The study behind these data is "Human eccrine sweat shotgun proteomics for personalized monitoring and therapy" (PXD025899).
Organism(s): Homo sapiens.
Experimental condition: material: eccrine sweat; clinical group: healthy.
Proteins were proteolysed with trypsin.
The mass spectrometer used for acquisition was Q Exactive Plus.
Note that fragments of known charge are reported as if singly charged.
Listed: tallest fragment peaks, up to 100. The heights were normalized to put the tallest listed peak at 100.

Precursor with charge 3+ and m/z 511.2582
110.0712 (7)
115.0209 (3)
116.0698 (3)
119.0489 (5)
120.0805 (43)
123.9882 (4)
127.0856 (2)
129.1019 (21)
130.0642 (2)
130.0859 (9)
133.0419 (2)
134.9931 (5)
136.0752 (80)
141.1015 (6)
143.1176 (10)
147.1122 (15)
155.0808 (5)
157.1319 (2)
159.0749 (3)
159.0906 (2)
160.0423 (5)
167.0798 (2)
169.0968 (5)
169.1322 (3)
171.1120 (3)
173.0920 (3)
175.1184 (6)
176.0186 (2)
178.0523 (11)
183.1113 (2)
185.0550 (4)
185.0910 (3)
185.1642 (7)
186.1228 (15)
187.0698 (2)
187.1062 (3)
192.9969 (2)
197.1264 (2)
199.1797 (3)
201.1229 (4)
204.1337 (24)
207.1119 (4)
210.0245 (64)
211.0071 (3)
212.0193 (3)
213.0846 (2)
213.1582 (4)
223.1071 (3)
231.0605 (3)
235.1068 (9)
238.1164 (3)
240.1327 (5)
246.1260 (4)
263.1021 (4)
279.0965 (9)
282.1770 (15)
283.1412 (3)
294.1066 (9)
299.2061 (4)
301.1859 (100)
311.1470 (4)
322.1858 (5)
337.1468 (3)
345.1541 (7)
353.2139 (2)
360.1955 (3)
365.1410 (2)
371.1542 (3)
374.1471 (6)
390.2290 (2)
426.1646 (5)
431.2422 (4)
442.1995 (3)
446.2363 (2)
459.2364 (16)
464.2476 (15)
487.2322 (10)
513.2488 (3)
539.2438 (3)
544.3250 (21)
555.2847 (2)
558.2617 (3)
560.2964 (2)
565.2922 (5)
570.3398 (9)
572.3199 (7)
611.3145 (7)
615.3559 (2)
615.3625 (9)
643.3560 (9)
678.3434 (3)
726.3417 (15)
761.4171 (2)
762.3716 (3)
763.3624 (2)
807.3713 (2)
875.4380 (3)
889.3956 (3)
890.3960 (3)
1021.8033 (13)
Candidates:
#1 [Carbamidomethyl]-LKC[Carbamidomethyl]LAYDFYPGK (0.80)
#2 LK[Carbamidomethyl]C[Carbamidomethyl]LAYDFYPGK (0.05)
Same sequence; the site is what is uncertain.
From protein: Zinc-alpha-2-glycoprotein (AZGP1, P25311)
Protein's organism: Homo sapiens
Measured neutral mass: 1530.753 Da
Fragment ions, assuming the first:
301.1859  y3
136.0752  imm. Y
120.0805  imm. F
204.1337  y2
129.1019  y1-H2O
544.3250  a4
459.2364  b3
726.3417  y6
147.1122  y1
282.1770  b2-NH3
186.1228  y2-H2O
464.2476  y4
143.1176  a1
279.0965  internal YD
615.3625  a5
643.3560  b5
130.0859  y1-NH3
235.1068  internal AY
611.3145  y5
572.3199  b4
141.1015  b2-H2O^2
322.1858  b5^2
155.0808  internal PG
426.1646  internal YDF
207.1119  internal AY-CO
431.2422  a3
263.1021  internal DF
299.2061  b2
187.1062  y2-NH3
171.1120  b1
127.0856  internal PG-CO
446.2363  y4-H2O
133.0419  imm. C(cam)